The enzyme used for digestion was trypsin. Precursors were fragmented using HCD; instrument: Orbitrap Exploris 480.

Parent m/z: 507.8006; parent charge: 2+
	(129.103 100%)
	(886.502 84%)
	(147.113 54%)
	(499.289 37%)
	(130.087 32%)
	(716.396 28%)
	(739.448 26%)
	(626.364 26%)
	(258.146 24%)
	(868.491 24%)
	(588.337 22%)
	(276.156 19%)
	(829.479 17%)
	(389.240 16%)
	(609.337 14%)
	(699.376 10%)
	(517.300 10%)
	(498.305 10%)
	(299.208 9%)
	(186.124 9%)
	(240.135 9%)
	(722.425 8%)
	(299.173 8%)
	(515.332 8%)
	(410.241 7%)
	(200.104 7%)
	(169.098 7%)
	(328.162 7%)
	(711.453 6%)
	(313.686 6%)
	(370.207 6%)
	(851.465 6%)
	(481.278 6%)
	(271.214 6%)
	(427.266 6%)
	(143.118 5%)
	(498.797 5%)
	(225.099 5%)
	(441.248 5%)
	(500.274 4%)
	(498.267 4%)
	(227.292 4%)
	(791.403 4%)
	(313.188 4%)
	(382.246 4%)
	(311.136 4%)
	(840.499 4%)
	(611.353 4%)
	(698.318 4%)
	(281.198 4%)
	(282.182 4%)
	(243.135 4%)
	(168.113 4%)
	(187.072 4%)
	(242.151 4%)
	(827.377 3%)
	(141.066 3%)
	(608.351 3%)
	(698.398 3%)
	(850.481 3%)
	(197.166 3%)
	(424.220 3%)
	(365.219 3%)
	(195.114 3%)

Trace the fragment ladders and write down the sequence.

At charge 2+, a precursor m/z of 507.8006 gives a neutral mass of 1013.587 Da.

Take water plus a proton (19.018) as the start and read the y series from the C-terminus:
y1 147.113: +128.095 = K
y2 276.156: +129.043 = E
y3 389.240: +113.084 = L/I
y4 517.300: +128.060 = Q
y5 588.337: +71.037 = A
y6 716.396: +128.059 = Q
y7 829.479: +113.083 = L/I
y8 886.502: +57.023 = G
Step from the final y ion to the whole peptide (MH+): 128.09 = K

Beginning at a proton (1.007), read the b ions from the N-terminus:
b2 186.124: +185.117 = perhaps G + K (order unknown)
b3 299.208: +113.084 = L/I
b4 427.266: +128.058 = Q
b5 498.305: +71.039 = A
b6 626.364: +128.059 = Q
b7 739.448: +113.084 = L/I
b8 868.491: +129.043 = E
Interval from the last b ion to the full peptide (MH+ less H2O): 128.09 = K

Assigned peptide KGIQAQLEK, theoretical mass 1013.587 Da. The masses do not tell L from I, so that choice is not read from the ladders.

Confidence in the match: 99%
Peak identities: 129.103 (y_1-H2O), 886.502 (y_8), 147.113 (y_1), 499.289 (parent-NH3++), 130.087 (y_1-NH3), 716.396 (y_6), 739.448 (b_7), 626.364 (b_6), 258.146 (y_2-H2O), 868.491 (b_8), 588.337 (y_5), 276.156 (y_2), 829.479 (y_7), 389.240 (y_3), 609.337 (b_6-NH3), 699.376 (y_6-NH3), 517.300 (y_4), 498.305 (b_5), 299.208 (b_3), 186.124 (b_2), 722.425 (b_7-NH3), 299.173 (int(GIQ)), 410.241 (b_4-NH3), 200.104 (int(QA)), 169.098 (b_2-NH3), 328.162 (int(QAQ)), 711.453 (a_7), 313.686 (b_6++), 370.207 (int(GIQA)), 851.465 (b_8-NH3), 481.278 (b_5-NH3), 271.214 (a_3), 427.266 (b_4), 498.797 (parent-H2O++), 441.248 (int(IQAQ)), 500.274 (y_4-NH3), 313.188 (int(IQA)), 840.499 (a_8), 281.198 (b_3-H2O), 282.182 (b_3-NH3), 243.135 (int(LE)), 168.113 (b_2-H2O), 242.151 (int(IQ)), 608.351 (b_6-H2O), 850.481 (b_8-H2O)